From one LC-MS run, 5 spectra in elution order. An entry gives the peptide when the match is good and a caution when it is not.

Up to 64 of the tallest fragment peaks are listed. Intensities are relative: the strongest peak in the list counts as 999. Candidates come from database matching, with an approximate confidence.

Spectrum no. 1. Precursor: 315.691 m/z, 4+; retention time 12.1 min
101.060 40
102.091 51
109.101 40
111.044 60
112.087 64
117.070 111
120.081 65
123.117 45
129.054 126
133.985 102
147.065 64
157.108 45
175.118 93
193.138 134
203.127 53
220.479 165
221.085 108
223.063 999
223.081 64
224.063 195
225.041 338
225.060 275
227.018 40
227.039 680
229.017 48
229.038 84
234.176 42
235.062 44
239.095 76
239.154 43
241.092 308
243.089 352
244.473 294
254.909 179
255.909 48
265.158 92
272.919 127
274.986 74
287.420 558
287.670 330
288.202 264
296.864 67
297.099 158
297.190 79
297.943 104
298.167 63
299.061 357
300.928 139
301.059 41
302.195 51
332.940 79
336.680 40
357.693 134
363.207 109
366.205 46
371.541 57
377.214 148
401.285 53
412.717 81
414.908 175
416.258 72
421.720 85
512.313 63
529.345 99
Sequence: RRFRDQIRL 0.90
Organism: Homo sapiens | Measured neutral mass: 1258.735 Da
Annotated peaks:
  288.202 y2
  401.285 y3
  529.345 y4
  157.108 b2²⁺
  366.205 b5²⁺
  244.473 b5³⁺
  512.313 y4-NH3
  357.693 b5-NH3²⁺
  421.720 b6-NH3²⁺
  112.087 immonium R-NH3
  120.081 immonium F

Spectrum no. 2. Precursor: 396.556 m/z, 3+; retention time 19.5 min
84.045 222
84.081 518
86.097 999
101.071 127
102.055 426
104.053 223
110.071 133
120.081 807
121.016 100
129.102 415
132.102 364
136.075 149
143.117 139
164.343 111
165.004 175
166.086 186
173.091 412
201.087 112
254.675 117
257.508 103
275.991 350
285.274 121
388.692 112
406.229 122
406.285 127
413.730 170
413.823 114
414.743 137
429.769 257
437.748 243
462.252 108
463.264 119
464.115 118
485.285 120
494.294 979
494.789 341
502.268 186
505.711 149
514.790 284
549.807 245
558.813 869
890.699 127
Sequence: AEERALRVML 0.98
Organism: Homo sapiens | Measured neutral mass: 1186.646 Da
Annotated peaks:
  132.102 y1
  429.769 y7²⁺
  494.294 y8²⁺
  558.813 y9²⁺
  201.087 b2
  413.730 b7²⁺
  463.264 b8²⁺
  485.285 y8-H2O²⁺
  549.807 y9-H2O²⁺
  173.091 a2
  84.045 immonium E-H2O
  86.097 immonium L/I
  102.055 immonium E
  104.053 immonium M

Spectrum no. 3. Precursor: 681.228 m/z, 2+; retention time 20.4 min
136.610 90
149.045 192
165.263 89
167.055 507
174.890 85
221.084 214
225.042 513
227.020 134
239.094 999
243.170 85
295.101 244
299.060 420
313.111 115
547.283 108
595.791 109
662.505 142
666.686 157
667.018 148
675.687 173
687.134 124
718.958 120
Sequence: unassigned
Measured neutral mass: 1360.441 Da

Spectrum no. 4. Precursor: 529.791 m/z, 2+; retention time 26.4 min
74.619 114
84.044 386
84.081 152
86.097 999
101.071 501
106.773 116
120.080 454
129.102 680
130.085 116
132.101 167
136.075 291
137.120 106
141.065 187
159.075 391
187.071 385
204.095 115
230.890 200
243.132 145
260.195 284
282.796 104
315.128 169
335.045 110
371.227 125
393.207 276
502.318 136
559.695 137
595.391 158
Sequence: GEQLELEKL 0.85; alternatively QADELLEKI 0.05
More than one peptide fits the precursor and some of the fragments.
Organism: Homo sapiens | Measured neutral mass: 1057.567 Da
Annotated peaks (best match):
  132.101 y1
  260.195 y2
  502.318 y4
  187.071 b2
  315.128 b3
  371.227 y3-H2O
  159.075 a2
  84.044 immonium E-H2O
  84.081 immonium K-NH3
  86.097 immonium L/I
  101.071 immonium Q

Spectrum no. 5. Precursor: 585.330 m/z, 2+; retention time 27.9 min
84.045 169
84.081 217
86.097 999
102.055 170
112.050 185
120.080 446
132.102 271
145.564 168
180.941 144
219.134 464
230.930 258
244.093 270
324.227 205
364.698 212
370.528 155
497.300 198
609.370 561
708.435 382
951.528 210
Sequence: REPLLVNESL 0.90
Organism: Homo sapiens | Measured neutral mass: 1168.645 Da
Annotated peaks:
  132.102 y1
  219.134 y2
  609.370 b5
  708.435 b6
  951.528 b8
  244.093 int NE
  324.227 int PLL
  84.045 immonium E-H2O
  86.097 immonium L/I
  102.055 immonium E

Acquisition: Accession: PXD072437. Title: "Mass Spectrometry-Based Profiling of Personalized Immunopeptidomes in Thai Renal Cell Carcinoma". The sample was taken from Homo sapiens. Conditions of this sample: material: kidney tumour tissue; clinical group: renal cell carcinoma; extract: HLA class I immunopeptides (W6/32 immunoprecipitation); fraction: 4. These peptides were analyzed without prior protease digestion. The instrument used was Q Exactive HF.